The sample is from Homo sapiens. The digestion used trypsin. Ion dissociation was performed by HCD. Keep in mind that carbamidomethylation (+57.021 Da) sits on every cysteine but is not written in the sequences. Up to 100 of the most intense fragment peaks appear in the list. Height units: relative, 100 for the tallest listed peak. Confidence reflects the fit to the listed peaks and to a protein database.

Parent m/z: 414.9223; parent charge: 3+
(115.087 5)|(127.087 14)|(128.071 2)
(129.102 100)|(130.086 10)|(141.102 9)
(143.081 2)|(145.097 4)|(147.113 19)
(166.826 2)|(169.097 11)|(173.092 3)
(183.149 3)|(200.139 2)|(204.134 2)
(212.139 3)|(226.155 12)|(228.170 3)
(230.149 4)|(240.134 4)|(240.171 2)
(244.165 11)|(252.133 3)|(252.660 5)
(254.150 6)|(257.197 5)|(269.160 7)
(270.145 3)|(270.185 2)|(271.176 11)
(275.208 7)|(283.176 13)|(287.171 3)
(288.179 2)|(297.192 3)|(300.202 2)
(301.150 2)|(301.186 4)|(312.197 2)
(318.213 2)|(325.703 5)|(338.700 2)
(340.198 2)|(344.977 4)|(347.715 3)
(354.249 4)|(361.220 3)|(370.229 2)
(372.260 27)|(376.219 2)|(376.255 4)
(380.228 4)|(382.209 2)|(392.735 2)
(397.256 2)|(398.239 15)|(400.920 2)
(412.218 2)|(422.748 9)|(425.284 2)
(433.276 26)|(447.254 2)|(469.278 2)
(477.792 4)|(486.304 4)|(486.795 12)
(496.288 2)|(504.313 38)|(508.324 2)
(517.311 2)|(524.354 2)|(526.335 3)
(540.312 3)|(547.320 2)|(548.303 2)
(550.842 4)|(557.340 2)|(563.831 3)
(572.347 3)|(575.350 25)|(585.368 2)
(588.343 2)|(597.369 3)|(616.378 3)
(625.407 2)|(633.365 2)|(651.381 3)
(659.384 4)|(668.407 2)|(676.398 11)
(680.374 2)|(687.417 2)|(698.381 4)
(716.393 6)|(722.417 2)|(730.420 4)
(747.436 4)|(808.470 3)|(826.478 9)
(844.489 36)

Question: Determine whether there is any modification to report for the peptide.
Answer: Yes, report carbamylation on the N-terminus.

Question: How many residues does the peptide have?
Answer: It contains 12 residues.

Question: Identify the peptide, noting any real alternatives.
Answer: [+43.0058]-VKKPATAAGTKK (confident)

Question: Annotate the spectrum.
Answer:
115.087,a_1
127.087,b_2-H2O^2
129.102,y_1-H2O
130.086,y_1-NH3
141.102,int(PA-CO)
143.081,b_1
145.097,int(AT-CO)
147.113,y_1
169.097,int(PA)
173.092,int(AT)
200.139,b_3^2
212.139,int(TK-H2O)
226.155,int(KP)
230.149,int(TK)
252.133,int(PAT-H2O)
252.660,y_5^2
254.150,b_2-NH3
257.197,y_2-H2O
269.160,int(GTK-H2O)
270.145,int(PAT)
271.176,b_2
275.208,y_2
287.171,int(GTK)
288.179,y_6^2
297.192,int(KPA)
301.150,int(TAAG)
325.703,b_6-H2O^2
338.700,y_7^2
354.249,int(KKP)
361.220,b_7-H2O^2
370.229,b_7^2
376.255,y_3
398.239,int(KPAT)
412.218,int(PATAA)
422.748,y_9^2
425.284,int(KKPA)
433.276,y_4
477.792,y_10-H2O^2
486.304,y_5-H2O
486.795,y_10^2
504.313,y_5
540.312,b_11-NH3^2
550.842,y_11^2
557.340,y_6-H2O
575.350,y_6
651.381,b_6-NH3
668.407,b_6
676.398,y_7
722.417,b_7-NH3
747.436,y_8
826.478,y_9-H2O
844.489,y_9

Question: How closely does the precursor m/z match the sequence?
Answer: Taking 414.9225 as the calculated m/z, the error equals -0.4 ppm.